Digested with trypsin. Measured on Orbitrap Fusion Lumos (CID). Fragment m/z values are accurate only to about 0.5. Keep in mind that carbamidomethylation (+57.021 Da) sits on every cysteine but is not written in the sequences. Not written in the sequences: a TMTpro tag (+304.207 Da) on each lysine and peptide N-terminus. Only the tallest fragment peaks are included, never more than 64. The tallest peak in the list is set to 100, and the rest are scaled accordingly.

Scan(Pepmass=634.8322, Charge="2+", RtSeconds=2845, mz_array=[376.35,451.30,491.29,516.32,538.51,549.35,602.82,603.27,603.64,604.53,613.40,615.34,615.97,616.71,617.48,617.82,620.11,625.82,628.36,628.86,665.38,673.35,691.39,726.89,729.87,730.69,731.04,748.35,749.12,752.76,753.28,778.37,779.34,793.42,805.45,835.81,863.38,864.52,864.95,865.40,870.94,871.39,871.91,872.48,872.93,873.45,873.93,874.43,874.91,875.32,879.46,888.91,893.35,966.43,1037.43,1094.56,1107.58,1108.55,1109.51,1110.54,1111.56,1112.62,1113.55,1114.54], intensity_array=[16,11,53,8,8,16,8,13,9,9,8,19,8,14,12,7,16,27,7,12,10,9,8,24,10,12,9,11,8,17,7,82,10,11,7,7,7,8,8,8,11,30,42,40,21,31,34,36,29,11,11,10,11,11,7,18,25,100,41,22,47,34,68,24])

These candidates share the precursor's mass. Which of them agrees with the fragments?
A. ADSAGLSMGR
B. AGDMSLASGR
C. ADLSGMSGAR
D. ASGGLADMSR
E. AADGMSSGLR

ADLSGMSGAR, choice C. How many b and y ions match? 8 for A, 5 for B, 11 for C, 4 for D and 3 for E.

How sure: firm, 99%
Explained peaks:
* 665.38 = y7
* 778.37 = y8
* 893.35 = y9
* 376.35 = b1
* 491.29 = b2
* 691.39 = b4
* 748.35 = b5
* 879.46 = b6
* 966.43 = b7
* 1094.56 = b9
* 673.35 = b4-18
* 625.82 = p-18^2
* 779.34 = y8 iso1